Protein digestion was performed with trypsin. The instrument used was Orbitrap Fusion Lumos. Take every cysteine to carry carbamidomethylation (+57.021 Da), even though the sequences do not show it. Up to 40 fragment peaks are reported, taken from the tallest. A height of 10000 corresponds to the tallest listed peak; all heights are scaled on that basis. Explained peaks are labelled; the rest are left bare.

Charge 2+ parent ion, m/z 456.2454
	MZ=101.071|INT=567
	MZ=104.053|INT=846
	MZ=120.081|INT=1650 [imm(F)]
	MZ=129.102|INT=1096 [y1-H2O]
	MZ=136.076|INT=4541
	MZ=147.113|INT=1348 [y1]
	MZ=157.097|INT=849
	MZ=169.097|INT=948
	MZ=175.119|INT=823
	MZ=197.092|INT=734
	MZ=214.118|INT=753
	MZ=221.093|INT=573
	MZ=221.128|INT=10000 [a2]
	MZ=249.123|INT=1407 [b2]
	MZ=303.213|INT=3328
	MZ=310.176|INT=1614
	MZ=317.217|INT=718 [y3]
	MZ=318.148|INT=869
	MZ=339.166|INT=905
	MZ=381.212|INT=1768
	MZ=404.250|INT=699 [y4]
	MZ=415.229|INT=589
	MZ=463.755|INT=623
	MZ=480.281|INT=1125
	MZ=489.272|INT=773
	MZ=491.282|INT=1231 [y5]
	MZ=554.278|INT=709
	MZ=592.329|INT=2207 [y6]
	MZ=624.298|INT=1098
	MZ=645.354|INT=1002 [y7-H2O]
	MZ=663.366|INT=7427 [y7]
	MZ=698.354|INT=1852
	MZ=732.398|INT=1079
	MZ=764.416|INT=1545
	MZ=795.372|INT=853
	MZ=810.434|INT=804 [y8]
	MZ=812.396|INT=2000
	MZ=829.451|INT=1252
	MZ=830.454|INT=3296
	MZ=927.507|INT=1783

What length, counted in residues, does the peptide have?
A total of 9 residues.

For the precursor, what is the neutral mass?
Taking the proton mass 1.00728 off the m/z and then multiplying by 2 gives 910.476 Da.

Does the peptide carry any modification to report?
No, none.

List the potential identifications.
TFATSSGLK
Match confidence: secure, 99%